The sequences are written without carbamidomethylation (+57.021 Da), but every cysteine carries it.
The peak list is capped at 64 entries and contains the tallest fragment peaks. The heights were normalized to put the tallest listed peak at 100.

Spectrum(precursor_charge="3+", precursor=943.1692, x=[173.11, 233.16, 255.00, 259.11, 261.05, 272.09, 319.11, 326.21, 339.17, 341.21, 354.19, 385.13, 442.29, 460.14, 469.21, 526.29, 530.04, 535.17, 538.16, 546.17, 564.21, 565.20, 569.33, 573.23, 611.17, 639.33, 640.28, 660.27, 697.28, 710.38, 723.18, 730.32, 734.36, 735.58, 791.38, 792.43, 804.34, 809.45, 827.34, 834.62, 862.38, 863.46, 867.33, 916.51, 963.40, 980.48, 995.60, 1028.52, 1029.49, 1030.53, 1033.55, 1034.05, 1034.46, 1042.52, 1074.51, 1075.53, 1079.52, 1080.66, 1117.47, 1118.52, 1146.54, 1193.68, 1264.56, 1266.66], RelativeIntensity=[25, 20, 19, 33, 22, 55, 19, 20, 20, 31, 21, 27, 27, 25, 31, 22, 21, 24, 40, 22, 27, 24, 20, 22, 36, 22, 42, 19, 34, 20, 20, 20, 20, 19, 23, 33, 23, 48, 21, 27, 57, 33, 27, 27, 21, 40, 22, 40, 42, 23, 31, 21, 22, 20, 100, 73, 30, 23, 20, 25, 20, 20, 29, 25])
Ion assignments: 272.09 is y2, 385.13 is y3, 442.29 is y4, 573.23 is y5, 916.51 is y8, 1117.47 is y10, 1264.56 is y11, 526.29 is b5, 639.33 is b6, 710.38 is b7, 809.45 is b8, 980.48 is b10, 1079.52 is b11, 1193.68 is b23 2+, 791.38 is b8-H2O, 963.40 is b10-NH3, 1080.66 is b11 M+1
Likeliest peptide: KGNPEIAVGNVLGSNIFNSLMVMGIPR 99%
Modified residues: none | Calculated monoisotopic mass: 2826.4884 Da | Share of listed intensity explained: 26% | Backbone bonds with an ion: 13 of 26 | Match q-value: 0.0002 | Protein match: Na+/Ca+ antiporter, CaCA family (Tery_1252, Q116H7) | Location: 230-256 | Protein's organism: Trichodesmium erythraeum | Residues the ladder does not order: K1-E5, G9-N10, L12-I16, N18-S19, L20-V22, P26-R27

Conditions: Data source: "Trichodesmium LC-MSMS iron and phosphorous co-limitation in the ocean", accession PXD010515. Sample species: Trichodesmium erythraeum IMS101. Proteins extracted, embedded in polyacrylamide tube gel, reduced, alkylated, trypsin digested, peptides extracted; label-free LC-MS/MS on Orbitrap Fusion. Conditions of this sample: strain: IMS101. The digesting enzyme was trypsin. The mass spectrometer was Orbitrap Fusion. Fragment masses are of low resolution, good to about 0.5 m/z.